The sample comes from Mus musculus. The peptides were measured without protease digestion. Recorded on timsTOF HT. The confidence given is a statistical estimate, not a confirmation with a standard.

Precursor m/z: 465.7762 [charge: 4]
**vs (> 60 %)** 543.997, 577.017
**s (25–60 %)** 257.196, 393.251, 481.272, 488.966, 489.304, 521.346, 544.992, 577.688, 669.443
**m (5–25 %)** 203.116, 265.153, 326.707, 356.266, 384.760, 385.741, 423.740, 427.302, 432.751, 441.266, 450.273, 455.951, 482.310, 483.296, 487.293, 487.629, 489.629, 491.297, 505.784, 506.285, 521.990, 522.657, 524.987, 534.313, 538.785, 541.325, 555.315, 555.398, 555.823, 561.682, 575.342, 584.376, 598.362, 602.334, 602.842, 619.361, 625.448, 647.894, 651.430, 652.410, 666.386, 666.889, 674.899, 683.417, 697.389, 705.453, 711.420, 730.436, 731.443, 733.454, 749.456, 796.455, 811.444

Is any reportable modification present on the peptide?
No, nothing to report.

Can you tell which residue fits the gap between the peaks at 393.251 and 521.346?
Difference 128.095, in line with lysine (K) (residue mass 128.095).

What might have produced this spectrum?
MVGLKKKNPDEVKKVF, 99%

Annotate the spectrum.
265.15 -> y2; 356.27 -> int VKK; 393.25 -> y3; 423.74 -> y7-H2O^2; 427.30 -> int GLKK; 481.27 -> y8^2; 487.29 -> y12^3; 487.63 -> y12^3 M+1; 521.35 -> y4; 524.99 -> y13^3; 544.00 -> y14^3; 577.02 -> y15^3; 666.39 -> y11^2; 666.89 -> y11^2 M+1; 697.39 -> int PDEVKK; 730.44 -> y12^2; 731.44 -> y6-H2O; 749.46 -> y6